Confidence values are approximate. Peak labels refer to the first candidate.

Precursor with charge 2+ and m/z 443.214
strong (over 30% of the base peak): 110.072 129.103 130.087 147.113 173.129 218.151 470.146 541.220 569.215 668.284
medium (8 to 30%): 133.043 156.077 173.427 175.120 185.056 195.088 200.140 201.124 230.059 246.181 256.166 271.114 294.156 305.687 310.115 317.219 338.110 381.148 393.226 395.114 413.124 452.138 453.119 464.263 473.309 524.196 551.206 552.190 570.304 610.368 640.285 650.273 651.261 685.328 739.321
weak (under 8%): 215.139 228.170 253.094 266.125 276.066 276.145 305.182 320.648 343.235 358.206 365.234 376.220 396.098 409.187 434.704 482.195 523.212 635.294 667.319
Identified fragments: 129.103 = y1-H2O | 147.113 = y1 | 569.215 = b5 | 130.087 = y1-NH3 | 110.072 = immonium H | 470.146 = b4 | 218.151 = y2 | 668.284 = b6 | 541.220 = a5 | 473.309 = y5 | 310.115 = internal DHG | 195.088 = internal HG | 305.687 = y6++ | 294.156 = internal HGV | 413.124 = b3 | 610.368 = y6 | 133.043 = a1 | 393.226 = internal HGVV | 317.219 = y3 | 551.206 = b5-H2O | 395.114 = b3-H2O | 200.140 = y2-H2O | 452.138 = b4-H2O | 201.124 = y2-NH3 | 640.285 = a6 | 739.321 = b7 | 256.166 = internal GVV | 650.273 = b6-H2O | 434.704 = p-NH3++ | 409.187 = internal DHGV | 253.094 = internal DH | 276.066 = b2
Proposed peptides:
* C(cam)DHGVVAK | 90%
Modified residues: carbamidomethylation on C1
Chemical formula: C36H60N12O12S
Cleavages seen: 6 of 7
Cleavage: one end was not made by the enzyme

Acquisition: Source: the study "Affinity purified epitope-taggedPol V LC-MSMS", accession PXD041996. The sample was prepared from Arabidopsis thaliana. The proteins had been digested by trypsin. Precursors were fragmented using HCD; instrument: Q Exactive.